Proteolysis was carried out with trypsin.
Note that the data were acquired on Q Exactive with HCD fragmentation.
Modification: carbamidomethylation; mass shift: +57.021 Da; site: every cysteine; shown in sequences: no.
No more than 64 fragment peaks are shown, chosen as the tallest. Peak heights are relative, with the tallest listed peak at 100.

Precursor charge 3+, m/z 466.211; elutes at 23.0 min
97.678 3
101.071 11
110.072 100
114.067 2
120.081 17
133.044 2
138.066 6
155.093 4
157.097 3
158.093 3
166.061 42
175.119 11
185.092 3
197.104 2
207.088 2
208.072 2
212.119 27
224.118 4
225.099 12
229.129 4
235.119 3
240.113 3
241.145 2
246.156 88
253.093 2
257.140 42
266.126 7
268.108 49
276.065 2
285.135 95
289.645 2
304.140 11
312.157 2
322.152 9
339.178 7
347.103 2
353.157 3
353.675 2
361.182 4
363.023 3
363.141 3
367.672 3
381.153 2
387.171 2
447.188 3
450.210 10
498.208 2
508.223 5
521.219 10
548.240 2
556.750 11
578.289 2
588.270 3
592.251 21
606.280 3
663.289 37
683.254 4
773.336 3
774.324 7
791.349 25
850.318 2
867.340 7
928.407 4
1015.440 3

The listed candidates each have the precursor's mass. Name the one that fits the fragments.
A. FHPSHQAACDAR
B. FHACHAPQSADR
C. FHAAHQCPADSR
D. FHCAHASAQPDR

Pick A, FHPSHQAACDAR.

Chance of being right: 0.99
Matched peaks: imm. Q (101.071) | imm. H (110.072) | imm. F (120.081) | imm. C(cam) (133.044) | internal PS-CO (157.097) | y1-NH3 (158.093) | y1 (175.119) | internal PS (185.092) | internal SH-CO (197.104) | internal SH-H2O (207.088) | internal SH (225.099) | y2-NH3 (229.129) | internal HP (235.119) | y2 (246.156) | a2 (257.140) | internal HQ (266.126) | internal CD (276.065) | b2 (285.135) | internal HPS-H2O (304.140) | internal HPS (322.152) | internal ACD (347.103) | internal SHQ (353.157) | y3 (361.182) | b6++ (367.672) | y7-H2O++ (387.171) | internal PSHQ (450.210) | y9++ (508.223) | y4 (521.219) | y10-NH3++ (548.240) | y10++ (556.750) | a5 (578.289) | b5-H2O (588.270) | y5 (592.251) | b5 (606.280) | y6 (663.289) | y7-H2O (773.336) | y7-NH3 (774.324) | y7 (791.349) | y8 (928.407) | y9 (1015.440)